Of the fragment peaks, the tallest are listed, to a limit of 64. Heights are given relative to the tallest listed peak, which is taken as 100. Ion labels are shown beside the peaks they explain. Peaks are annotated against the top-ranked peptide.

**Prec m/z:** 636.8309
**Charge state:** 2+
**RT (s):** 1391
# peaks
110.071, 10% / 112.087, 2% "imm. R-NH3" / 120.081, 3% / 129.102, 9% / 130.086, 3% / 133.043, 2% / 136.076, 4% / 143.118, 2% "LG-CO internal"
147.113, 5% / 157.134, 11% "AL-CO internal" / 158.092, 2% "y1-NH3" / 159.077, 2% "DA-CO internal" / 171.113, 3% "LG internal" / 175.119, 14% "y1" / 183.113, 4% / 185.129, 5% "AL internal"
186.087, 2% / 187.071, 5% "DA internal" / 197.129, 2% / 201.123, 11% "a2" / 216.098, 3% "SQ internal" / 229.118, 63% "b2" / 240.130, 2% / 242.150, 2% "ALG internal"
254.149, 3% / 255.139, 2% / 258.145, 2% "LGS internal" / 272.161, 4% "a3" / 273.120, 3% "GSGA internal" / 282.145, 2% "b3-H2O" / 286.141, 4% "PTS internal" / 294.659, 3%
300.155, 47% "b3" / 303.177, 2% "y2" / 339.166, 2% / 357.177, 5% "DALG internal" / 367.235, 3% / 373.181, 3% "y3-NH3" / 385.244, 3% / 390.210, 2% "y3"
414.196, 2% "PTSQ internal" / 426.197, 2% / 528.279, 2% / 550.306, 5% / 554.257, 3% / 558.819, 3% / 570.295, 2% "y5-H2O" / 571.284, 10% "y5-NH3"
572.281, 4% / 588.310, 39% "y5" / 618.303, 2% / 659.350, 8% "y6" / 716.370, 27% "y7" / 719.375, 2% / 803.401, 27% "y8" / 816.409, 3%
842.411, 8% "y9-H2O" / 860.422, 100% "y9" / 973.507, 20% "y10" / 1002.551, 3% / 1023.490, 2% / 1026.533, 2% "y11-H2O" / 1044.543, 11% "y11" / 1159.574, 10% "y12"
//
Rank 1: IDALGSGAPTSQR [high]
Chemical formula: C52H89N17O20
Mass error: +0.2 ppm
Matched intensity: 83%
Cleavages seen: 11 of 12
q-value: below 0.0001
Protein match: CUE domain-containing protein 1 (CUEDC1, Q9NWM3)
Protein's organism: Homo sapiens
Neutral mass: 1271.647 Da
Order not fixed by the main ion series: P9-T10

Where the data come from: The specimen is from Homo sapiens. Experimental condition: strain: U2OS; material: cells; genotype: TMEM55B wild type-GFP expression (adenovirus); treatment: sodium arsenite; dose: 300 µM; time: 2 h; extract: GFP pull-down, gel band, chymotrypsin digest. MS/MS on Orbitrap Fusion Lumos, fragmentation by HCD.